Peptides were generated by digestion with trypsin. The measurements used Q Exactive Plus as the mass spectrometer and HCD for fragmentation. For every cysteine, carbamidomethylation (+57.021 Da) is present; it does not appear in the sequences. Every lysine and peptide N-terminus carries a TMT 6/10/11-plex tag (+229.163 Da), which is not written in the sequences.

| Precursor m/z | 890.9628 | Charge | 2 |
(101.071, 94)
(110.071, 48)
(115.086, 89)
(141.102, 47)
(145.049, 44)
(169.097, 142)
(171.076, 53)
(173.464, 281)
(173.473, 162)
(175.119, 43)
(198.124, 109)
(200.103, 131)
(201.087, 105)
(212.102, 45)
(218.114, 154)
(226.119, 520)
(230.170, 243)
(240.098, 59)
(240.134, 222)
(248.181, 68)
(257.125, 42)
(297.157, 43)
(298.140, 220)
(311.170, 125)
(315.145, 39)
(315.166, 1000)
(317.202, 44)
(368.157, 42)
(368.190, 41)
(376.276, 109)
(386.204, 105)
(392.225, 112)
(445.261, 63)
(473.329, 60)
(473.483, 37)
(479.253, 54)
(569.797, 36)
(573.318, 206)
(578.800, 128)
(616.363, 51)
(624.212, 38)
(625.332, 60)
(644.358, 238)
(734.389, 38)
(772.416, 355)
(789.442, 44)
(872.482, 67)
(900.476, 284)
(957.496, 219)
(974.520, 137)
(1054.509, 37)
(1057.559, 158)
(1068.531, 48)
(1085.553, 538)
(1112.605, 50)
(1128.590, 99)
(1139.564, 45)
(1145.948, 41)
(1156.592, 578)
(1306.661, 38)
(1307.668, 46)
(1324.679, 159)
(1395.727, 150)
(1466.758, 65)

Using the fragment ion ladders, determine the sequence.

The precursor sits at m/z 890.9628 with charge 2+, so the neutral mass is 1779.911 Da.

The y series goes from the C-terminus, and its starting value is water plus a proton (19.018):
y2 218.114: +199.096 = a mass that would fit A + Q
y3 315.166: +97.052 = P
y4 386.204: +71.038 = A
y 625.332: +239.128 = a gap, not read here
Last y -> MH+ (whole peptide): 1155.59 = a gap, not read here

For the b series, read from the N-terminus and start from a proton (1.007):
b1 317.202: +316.195 = S with the terminal +229.16
b2 445.261: +128.059 = Q
b3 573.318: +128.057 = Q
b4 644.358: +71.040 = A
b5 772.416: +128.058 = Q
b6 900.476: +128.060 = Q
b7 957.496: +57.020 = G
b8 1085.553: +128.057 = Q
b9 1156.592: +71.039 = A
b11 1324.679: +168.087 = a mass that would fit A + P
b12 1395.727: +71.048 = A
b13 1466.758: +71.031 = A
From the final b ion to the full peptide (MH+, water subtracted): 296.15 = a gap, not read here

Putting the steps together: SQQAQQGQA[168.087 Da]AAP[199.096 Da]. This is not a full sequence.

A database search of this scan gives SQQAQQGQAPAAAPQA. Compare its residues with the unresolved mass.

The gap of 168.087 is PA, calculated 168.090.
The gap of 199.096 is QA, calculated 199.096.
The peptide's calculated mass is 1779.907 Da.

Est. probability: 99%
Fragment annotation:
y2: 218.114
y3: 315.166
y4: 386.204
y7: 625.332
b1: 317.202
b2: 445.261
b3: 573.318
b4: 644.358
b5: 772.416
b6: 900.476
b7: 957.496
b8: 1085.553
b9: 1156.592
b11: 1324.679
b12: 1395.727
b13: 1466.758
y2-H2O: 200.103
y2-NH3: 201.087
y3-H2O: 297.157
y3-NH3: 298.140
y4-H2O: 368.190
b8-NH3: 1068.531
b9-NH3: 1139.564
b11-H2O: 1306.661
b11-NH3: 1307.668
a4: 616.363
a6: 872.482
a8: 1057.559
a9: 1128.590
internal AP-CO: 141.102
internal AP: 169.097
internal PQ-CO: 198.124
internal PQ: 226.119
internal APA: 240.134
internal QQ: 257.125
internal APAA: 311.170
imm. Q: 101.071
intact tag: 230.170